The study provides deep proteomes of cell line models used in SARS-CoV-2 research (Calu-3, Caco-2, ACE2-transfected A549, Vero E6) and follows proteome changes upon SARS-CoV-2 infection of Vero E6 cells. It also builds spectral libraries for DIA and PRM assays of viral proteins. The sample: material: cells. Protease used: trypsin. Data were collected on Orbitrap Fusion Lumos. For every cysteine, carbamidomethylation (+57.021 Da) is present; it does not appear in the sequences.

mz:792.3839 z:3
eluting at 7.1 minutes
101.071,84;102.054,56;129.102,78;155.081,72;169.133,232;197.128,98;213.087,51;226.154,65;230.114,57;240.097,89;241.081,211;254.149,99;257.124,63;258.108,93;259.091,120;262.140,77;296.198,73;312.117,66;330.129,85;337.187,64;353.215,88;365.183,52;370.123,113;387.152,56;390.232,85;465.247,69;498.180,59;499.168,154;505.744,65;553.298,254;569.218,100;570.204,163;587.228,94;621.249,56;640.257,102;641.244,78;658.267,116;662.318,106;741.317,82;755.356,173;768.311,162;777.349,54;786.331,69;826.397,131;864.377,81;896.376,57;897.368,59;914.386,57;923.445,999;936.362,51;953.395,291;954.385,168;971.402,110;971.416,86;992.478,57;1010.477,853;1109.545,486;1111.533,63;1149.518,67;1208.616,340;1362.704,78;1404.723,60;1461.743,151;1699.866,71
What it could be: {"QEEEAAQQGPVVVSPASDYKDK": 0.99}
Modified residues: none | Theoretical neutral mass: 2374.1288 Da | Precursor mass error: +0.4 ppm | Explained intensity: 90% | Cleavages seen: 16 of 21 | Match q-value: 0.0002 | Measured neutral mass: 2374.130 Da
What each peak is:
- y2, 262.14
- y3, 390.23
- y4, 553.30
- y6, 755.36
- y7, 826.40
- y8, 923.45
- y9, 1010.48
- y9^2+, 505.74
- y10, 1109.55
- y11, 1208.62
- y13, 1404.72
- y14, 1461.74
- b2, 258.11
- b3, 387.15
- b5, 587.23
- b6, 658.27
- b7, 786.33
- b8, 914.39
- b9, 971.40
- y1-H2O, 129.10
- y9-H2O, 992.48
- y16-H2O, 1699.87
- b2-H2O, 240.10
- b2-NH3, 241.08
- b3-NH3, 370.12
- b4-H2O, 498.18
- b4-NH3, 499.17
- b5-H2O, 569.22
- b5-NH3, 570.20
- b6-H2O, 640.26
- b6-NH3, 641.24
- b7-H2O, 768.31
- b8-H2O, 896.38
- b8-NH3, 897.37
- b9-H2O, 953.40
- b9-NH3, 954.39
- b11-H2O, 1149.52
- a1, 101.07
- a2, 230.11
- int. GP, 155.08
- int. PV-CO, 169.13
- int. PV, 197.13
- int. GPV, 254.15
- int. QQ, 257.12
- int. EE, 259.09
- int. PVV, 296.20
- int. EEA-H2O, 312.12
- int. EEA, 330.13
- int. GPVV, 353.22
- int. PASDYK, 662.32
- imm(E), 102.05